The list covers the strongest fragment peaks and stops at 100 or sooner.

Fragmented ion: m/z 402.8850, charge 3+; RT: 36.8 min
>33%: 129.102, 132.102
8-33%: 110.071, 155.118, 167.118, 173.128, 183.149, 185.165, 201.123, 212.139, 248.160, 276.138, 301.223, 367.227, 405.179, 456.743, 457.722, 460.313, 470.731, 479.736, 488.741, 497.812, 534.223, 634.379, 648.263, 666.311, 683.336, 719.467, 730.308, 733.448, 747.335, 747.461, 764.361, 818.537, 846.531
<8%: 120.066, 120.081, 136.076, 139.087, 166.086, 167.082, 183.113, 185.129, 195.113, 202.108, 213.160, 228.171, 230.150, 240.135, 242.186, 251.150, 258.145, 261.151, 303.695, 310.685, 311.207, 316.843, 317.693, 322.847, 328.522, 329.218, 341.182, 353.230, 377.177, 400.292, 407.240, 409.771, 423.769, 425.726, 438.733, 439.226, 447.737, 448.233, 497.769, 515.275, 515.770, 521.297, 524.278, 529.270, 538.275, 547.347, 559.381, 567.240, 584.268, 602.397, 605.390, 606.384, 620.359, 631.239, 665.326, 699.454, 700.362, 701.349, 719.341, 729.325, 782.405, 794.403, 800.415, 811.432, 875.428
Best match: M[Oxidation]KEENVKTVL (confident, 99%)
PTMs: oxidation on M1
Theoretical neutral mass: 1205.6326 Da
Precursor error: +0.5 ppm
Cleavages seen: 8 of 9
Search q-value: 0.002
Taxon: Homo sapiens
Precursor neutral mass: 1205.633 Da
Peak annotations: 132.102 -> y_1, 460.313 -> y_4, 559.381 -> y_5, 276.138 -> b_2, 405.179 -> b_3, 534.223 -> b_4, 648.263 -> b_5, 747.335 -> b_6, 875.428 -> b_7, 488.741 -> b_8^2, 538.275 -> b_9^2, 213.160 -> y_2-H2O, 521.297 -> y_9-H2O^2, 212.139 -> b_2-CH4SO, 341.182 -> b_3-CH4SO, 584.268 -> b_5-CH4SO, 631.239 -> b_5-NH3, 683.336 -> b_6-CH4SO, 729.325 -> b_6-H2O, 730.308 -> b_6-NH3, 811.432 -> b_7-CH4SO, 479.736 -> b_8-H2O^2, 529.270 -> b_9-H2O^2, 719.341 -> a_6, 311.207 -> int. VKT-H2O, 329.218 -> int. VKT

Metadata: Species: Homo sapiens. Sample conditions: extract: HLA-I bound peptides (immunoprecipitation). Data were acquired on peptides that had not been treated with a protease. Instrument: Orbitrap Fusion Lumos; fragmentation: HCD.